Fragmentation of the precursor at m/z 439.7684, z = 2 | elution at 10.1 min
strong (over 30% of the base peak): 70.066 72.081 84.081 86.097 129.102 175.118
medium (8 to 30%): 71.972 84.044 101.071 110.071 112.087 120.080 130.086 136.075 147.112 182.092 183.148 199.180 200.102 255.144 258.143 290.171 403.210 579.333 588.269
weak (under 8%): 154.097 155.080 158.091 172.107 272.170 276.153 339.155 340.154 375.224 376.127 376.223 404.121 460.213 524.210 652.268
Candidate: KVIYVEK (95%)
Mods: none; Calculated mass: 877.5273 Da; Error: -5.7 ppm; Share of listed intensity explained: 43%; Cleavages seen: 3 of 6; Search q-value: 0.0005; From protein: Leucine--tRNA ligase (leuS, A0A0K2GJ43); Residues: 798-804; Residues the ladder does not order: K1-Y4
Labelled peaks: K-NH3 immonium (84.081), L/I immonium (86.097), y1-H2O (129.102), V immonium (72.081), y1 (147.112), Y immonium (136.075), y1-NH3 (130.086), E-H2O immonium (84.044), y2-H2O (258.143), y2 (276.153), int. VIY (376.223), y3 (375.224)

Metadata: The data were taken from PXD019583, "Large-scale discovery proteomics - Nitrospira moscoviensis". The origin of the sample is Nitrospira moscoviensis. The sample: run type: fraction series; strain: M-1; genome: NZ_CP011801.1; material: cells; medium: NOB mineral salts medium with nitrite; setting: membrane bioreactor, steady state; extract: soluble protein fraction, high pH reversed-phase fractionated; fraction: high pH fraction 3. Cleavage enzyme: trypsin. The spectra were recorded on Q Exactive.